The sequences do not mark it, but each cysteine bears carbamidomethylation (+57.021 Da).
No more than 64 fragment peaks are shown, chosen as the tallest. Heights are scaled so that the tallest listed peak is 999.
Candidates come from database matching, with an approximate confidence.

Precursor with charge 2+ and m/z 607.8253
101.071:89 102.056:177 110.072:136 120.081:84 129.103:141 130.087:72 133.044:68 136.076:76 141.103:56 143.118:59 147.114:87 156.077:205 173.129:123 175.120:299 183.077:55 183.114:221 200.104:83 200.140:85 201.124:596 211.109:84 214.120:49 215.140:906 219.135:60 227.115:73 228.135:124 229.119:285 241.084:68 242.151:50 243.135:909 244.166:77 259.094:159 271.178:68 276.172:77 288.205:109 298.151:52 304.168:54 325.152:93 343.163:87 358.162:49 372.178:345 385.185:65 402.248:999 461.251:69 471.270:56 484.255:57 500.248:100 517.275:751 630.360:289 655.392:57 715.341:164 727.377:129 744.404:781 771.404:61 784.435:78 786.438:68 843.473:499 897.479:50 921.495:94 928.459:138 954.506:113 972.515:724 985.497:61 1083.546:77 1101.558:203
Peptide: LEEVNLN(deam)NIR (good)
Mods: deamidation on N7
Formula: C51H87N15O19
Calculated monoisotopic mass: 1213.6303 Da
Explained intensity: 75%
Bond coverage: 9 of 9
Protein match: Tropomodulin-1 (TMOD1, P28289)
Location: 197-206
Precursor neutral mass: 1213.636 Da
Order not shown by the fragments: none
Annotated peaks: 102.06 (imm(E)), 175.12 (y_1), 200.14 (int NL-CO), 201.12 (int EV-CO), 211.11 (int EV-H2O), 214.12 (int VN), 215.14 (a_2), 228.14 (int NL), 229.12 (int EV), 241.08 (int EE-H2O), 243.14 (b_2), 259.09 (int EE), 271.18 (y_2-NH3), 288.21 (y_2), 325.15 (int EVN-H2O), 343.16 (int EVN), 358.16 (int EEV), 372.18 (b_3), 402.25 (y_3), 500.25 (y_4-NH3), 517.28 (y_4), 630.36 (y_5), 727.38 (y_6-NH3), 744.40 (y_6), 843.47 (y_7), 954.51 (y_8-H2O), 972.52 (y_8), 1083.55 (y_9-H2O), 1101.56 (y_9)

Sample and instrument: In terms of species, the sample is from Homo sapiens. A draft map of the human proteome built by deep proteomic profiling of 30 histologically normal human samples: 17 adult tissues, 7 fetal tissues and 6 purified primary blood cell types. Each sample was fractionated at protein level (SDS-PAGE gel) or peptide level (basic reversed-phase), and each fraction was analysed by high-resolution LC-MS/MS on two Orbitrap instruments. For digestion, trypsin was used. Fragmentation type: HCD.